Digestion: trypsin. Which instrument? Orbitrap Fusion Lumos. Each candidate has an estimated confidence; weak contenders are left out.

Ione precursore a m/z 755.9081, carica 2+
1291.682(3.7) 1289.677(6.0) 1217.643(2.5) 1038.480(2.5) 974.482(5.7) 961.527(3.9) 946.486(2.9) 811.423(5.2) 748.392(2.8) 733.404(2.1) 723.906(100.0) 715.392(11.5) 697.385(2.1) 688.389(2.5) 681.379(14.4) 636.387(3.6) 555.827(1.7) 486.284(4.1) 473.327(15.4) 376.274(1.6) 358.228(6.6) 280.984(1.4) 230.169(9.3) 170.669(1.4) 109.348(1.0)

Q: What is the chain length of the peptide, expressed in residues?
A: It contains 8 residues.

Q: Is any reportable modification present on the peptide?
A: Yes, namely a TMT 6/10/11-plex tag on the N-terminus, oxidation on M3 and a TMT 6/10/11-plex tag on K8.

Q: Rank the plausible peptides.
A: (+229.16)-QQM(+15.99)QNYPK(+229.16) (confidence 0.99)

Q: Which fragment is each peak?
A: cleaved tag at 230.169, b1 at 358.228, y1 at 376.274, y2 at 473.327, b2 at 486.284, y3 at 636.387, prec-CH4SO++ at 723.906, y4-NH3 at 733.404, b5-CH4SO at 811.423, y6-CH4SO at 961.527, b6-CH4SO at 974.482, b6 at 1038.480

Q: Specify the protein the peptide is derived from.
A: CD63 antigen (CD63, Q76B49), residues 121 to 128.